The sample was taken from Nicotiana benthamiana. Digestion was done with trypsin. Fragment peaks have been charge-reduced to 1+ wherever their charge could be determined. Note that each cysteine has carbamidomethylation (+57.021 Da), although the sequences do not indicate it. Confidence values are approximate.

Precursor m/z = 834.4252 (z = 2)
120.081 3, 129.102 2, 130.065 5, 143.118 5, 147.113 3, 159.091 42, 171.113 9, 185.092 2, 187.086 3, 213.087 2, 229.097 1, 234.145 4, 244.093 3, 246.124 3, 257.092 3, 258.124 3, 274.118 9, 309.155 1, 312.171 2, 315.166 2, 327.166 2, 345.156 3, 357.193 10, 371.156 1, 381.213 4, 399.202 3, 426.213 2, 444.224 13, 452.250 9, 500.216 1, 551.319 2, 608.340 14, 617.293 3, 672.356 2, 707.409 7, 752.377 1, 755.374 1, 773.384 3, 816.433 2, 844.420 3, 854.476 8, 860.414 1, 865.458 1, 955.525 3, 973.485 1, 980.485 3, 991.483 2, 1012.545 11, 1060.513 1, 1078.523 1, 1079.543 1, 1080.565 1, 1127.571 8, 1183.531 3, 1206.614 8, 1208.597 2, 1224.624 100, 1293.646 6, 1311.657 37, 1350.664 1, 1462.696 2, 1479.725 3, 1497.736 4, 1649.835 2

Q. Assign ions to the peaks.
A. 147.113: y1, 234.145: y2, 381.213: y3, 452.250: y4, 551.319: y5, 608.340: y6, 707.409: y7, 854.476: y8, 955.525: y9, 1012.545: y10, 1127.571: y11, 1224.624: y12, 1311.657: y13, 1497.736: y14, 171.113: b2, 357.193: b3, 444.224: b4, 1060.513: b10, 129.102: y1-H2O, 1206.614: y12-H2O, 1293.646: y13-H2O, 1479.725: y14-H2O, 426.213: b4-H2O, 143.118: a2, 185.092: internal SP, 213.087: internal PD, 246.124: internal WS-CO, 258.124: internal AW, 274.118: internal WS, 345.156: internal AWS, 371.156: internal PDGT, 617.293: internal PDGTFV, 120.081: F immonium, 159.091: W immonium

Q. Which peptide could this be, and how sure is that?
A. VAWSPDGTFVGVAFSK (confidence 0.99)

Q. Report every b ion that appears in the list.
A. b2, b3, b4 and b10.